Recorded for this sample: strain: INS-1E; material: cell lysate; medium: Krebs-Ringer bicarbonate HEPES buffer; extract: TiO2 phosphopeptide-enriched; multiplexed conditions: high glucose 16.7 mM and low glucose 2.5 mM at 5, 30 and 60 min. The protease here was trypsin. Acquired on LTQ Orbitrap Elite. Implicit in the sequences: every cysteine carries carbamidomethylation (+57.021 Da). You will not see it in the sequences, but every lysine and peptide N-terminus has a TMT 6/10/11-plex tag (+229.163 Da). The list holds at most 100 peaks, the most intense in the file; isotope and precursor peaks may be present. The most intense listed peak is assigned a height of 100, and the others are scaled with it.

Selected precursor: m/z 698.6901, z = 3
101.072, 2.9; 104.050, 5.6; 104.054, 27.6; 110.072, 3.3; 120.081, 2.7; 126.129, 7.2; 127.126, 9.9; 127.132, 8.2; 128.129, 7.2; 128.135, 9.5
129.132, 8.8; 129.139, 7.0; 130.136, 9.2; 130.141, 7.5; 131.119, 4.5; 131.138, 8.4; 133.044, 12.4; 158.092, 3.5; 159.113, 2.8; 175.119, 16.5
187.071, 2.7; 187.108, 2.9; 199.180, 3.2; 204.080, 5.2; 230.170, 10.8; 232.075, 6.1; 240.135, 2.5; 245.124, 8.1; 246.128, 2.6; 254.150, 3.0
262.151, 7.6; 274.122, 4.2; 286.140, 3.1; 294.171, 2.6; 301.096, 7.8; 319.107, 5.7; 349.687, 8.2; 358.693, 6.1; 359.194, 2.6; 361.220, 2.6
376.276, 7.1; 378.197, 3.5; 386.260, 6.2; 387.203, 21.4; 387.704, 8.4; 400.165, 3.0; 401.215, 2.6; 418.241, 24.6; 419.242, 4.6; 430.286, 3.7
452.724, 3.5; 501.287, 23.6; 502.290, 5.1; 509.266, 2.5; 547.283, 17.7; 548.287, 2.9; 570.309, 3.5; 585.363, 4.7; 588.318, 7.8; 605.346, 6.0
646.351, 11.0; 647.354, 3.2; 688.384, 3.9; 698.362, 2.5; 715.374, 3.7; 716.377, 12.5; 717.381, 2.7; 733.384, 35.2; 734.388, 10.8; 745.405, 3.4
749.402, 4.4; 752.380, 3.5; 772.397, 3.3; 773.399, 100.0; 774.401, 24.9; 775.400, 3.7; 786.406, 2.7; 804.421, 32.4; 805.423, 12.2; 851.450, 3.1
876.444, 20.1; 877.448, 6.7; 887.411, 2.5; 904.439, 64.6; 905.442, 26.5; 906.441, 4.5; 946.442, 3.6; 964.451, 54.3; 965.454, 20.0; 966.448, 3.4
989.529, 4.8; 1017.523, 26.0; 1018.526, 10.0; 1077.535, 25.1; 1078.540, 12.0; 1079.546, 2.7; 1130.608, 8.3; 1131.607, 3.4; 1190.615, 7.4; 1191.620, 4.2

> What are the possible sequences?
  GVDSQGMLLCASVEGVSR (0.99)

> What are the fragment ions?
175.119 -> y1+; 262.151 -> y2+; 361.220 -> y3+; 418.241 -> y4+; 547.283 -> y5+; 646.351 -> y6+; 733.384 -> y7+; 804.421 -> y8+; 964.451 -> y9+; 1077.535 -> y10+; 1190.615 -> y11+; 386.260 -> b2+; 501.287 -> b3+; 588.318 -> b4+; 716.377 -> b5+; 773.399 -> b6+; 904.439 -> b7+; 1017.523 -> b8+; 1130.608 -> b9+; 158.092 -> y1-NH3+; 245.124 -> y2-NH3+; 401.215 -> y4-NH3+; 715.374 -> y7-H2O+; 786.406 -> y8-H2O+; 946.442 -> y9-H2O+; 570.309 -> b4-H2O+; 887.411 -> b7-NH3+; 688.384 -> a5+; 745.405 -> a6+; 876.444 -> a7+; 989.529 -> a8+; 159.113 -> int(SV-CO); 187.071 -> int(EG); 187.108 -> int(SV); 204.080 -> int(CA-CO); 232.075 -> int(CA); 246.128 -> int(LC-CO); 274.122 -> int(LC); 286.140 -> int(VEG); 301.096 -> int(CAS-H2O); 319.107 -> int(CAS); 387.203 -> int(LLC); 101.072 -> imm Q; 104.054 -> imm M; 133.044 -> imm C(cam); 230.170 -> whole tag; 126.129 -> tag reporter; 127.126 -> tag reporter; 127.132 -> tag reporter; 128.129 -> tag reporter; 128.135 -> tag reporter; 129.132 -> tag reporter; 129.139 -> tag reporter; 130.136 -> tag reporter; 130.141 -> tag reporter; 131.138 -> tag reporter; 419.242 -> y4+ M+1; 502.290 -> b3+ M+1; 548.287 -> y5+ M+1; 647.354 -> y6+ M+1; 717.381 -> b5+ M+1; 734.388 -> y7+ M+1; 774.401 -> b6+ M+1; 775.400 -> b6+ M+2; 805.423 -> y8+ M+1; 877.448 -> a7+ M+1; 905.442 -> b7+ M+1; 906.441 -> b7+ M+2; 965.454 -> y9+ M+1; 966.448 -> y9+ M+2; 1018.526 -> b8+ M+1; 1078.540 -> y10+ M+1; 1079.546 -> y10+ M+2; 1131.607 -> b9+ M+1; 1191.620 -> y11+ M+1

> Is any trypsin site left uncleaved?
None.

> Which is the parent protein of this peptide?
Tyrosine--tRNA ligase, cytoplasmic (Yars1, Q4KM49), residues 433 to 450.

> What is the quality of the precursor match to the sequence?
Taking 698.6889 as the calculated m/z, the error equals +1.7 ppm.

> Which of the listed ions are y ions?
y1, y2, y3, y4, y5, y6, y7, y8, y9, y10 and y11.